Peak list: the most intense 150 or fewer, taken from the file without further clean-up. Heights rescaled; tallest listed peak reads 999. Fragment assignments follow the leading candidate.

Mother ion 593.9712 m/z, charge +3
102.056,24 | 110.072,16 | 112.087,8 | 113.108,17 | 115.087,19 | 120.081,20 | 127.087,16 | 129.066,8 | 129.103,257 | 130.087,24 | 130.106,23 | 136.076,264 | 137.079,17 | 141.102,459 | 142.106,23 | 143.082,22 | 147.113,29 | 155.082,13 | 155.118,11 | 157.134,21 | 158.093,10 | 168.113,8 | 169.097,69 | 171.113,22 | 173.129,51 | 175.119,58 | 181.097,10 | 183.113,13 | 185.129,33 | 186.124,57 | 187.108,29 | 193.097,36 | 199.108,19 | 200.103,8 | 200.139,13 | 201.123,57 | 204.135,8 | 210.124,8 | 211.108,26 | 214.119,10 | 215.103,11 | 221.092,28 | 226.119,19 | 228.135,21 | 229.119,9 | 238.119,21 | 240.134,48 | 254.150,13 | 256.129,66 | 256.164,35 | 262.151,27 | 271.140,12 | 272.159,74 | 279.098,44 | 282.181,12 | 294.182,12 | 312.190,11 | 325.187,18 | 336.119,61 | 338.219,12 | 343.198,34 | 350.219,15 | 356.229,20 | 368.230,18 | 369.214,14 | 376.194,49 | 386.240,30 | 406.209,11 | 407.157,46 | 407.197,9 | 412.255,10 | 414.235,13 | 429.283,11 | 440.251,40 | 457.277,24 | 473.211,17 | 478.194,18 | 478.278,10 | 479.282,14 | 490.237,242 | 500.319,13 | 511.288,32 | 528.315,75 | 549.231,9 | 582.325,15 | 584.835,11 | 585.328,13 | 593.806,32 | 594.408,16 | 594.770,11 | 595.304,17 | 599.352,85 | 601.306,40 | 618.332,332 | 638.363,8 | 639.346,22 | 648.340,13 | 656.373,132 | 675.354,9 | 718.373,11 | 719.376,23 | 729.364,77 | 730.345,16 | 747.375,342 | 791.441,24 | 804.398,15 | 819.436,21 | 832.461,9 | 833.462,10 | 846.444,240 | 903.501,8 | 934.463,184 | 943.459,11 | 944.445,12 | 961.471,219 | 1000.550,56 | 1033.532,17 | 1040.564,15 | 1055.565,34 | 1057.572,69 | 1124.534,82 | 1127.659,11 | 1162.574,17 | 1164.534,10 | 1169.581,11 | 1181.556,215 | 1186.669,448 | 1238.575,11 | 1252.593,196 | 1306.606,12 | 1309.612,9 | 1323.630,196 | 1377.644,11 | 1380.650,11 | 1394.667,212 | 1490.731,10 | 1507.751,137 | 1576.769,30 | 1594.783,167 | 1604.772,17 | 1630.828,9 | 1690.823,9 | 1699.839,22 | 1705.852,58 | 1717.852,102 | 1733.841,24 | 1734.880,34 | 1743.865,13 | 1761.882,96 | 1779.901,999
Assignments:
1779.901  prec
961.471  b9
1394.667  y13
1594.783  y15
1507.751  y14
169.097  b2-NH3
256.129  b3-NH3
175.119  y1
186.124  b2
386.240  b4
1576.769  y15-H2O
228.135  b5-H2O++
819.436  y8
368.230  b4-H2O
369.214  b4-NH3
944.445  b9-NH3
943.459  b9-H2O
1377.644  y13-NH3
158.093  y1-NH3
1490.731  y14-NH3
168.113  b2-H2O
112.087  imm R-NH3
Sequence: KGSISSTWNQTGTVTGR
Assignment confidence: 0.90
Not ruled out: none close
PTMs: none
Calculated monoisotopic mass: 1778.8911 Da
Explained intensity: 26%
Protein match: DNA polymerase nu (Poln, Q7TQ07)
Taxon: Mus musculus
Residues whose order the peaks leave open: K1-G2, S5-N9, Q10-G16

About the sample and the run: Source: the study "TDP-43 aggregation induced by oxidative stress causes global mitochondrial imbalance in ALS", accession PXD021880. The material is from Mus musculus. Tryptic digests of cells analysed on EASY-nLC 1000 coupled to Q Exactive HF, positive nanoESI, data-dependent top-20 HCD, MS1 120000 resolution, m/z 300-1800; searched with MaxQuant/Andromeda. The sample was digested using trypsin. Instrument of acquisition: Q Exactive HF. These are deconvoluted peaks, so an ion of higher charge, the precursor included, can appear at its 1+ m/z.